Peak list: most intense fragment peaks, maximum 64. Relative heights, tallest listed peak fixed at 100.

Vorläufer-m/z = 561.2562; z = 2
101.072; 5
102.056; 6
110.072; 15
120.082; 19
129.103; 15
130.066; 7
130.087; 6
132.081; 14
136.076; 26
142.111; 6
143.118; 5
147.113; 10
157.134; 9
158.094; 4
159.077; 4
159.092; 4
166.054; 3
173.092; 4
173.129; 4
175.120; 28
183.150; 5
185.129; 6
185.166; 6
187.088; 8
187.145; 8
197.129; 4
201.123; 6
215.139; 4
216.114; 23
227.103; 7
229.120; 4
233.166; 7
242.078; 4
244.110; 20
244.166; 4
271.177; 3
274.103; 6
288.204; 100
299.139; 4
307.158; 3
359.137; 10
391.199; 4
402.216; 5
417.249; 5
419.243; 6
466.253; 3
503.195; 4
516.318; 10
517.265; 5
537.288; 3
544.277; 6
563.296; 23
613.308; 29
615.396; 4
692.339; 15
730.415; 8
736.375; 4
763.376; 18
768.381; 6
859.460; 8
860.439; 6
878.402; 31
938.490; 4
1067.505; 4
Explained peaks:
* 175.120 = y(1) +R
* 419.243 = y(3) +PF
* 563.296 = y(5) +GS
* 692.339 = y(6) +E
* 763.376 = y(7) +A
* 878.402 = y(8) +D
* 244.110 = b(2) +GW
* 359.137 = b(3) +D
* 158.094 = y(1)-NH3
* 402.216 = y(3)-NH3
* 216.114 = a(2)
* 274.103 = internal EGS
* 102.056 = imm(E)
* 120.082 = imm(F)
* 159.092 = imm(W)
Likeliest peptide: GWDAEGSPFR
Match probability: 99%
Modified residues: none; Theoretical neutral mass: 1120.4938 Da; Matched intensity: 34%; Cleavages seen: 6 of 9; From protein: NudC domain-containing protein 3 (NUDCD3, Q8IVD9); Order not shown by the fragments: G1-W2, G6-S7, P8-F9

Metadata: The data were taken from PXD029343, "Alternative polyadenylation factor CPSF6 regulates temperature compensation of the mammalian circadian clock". In terms of species, the sample is from Homo sapiens. Recorded for this sample: strain: U-2 OS; material: cells. Digestion of the proteins employed trypsin. Acquisition: HCD on Q Exactive HF.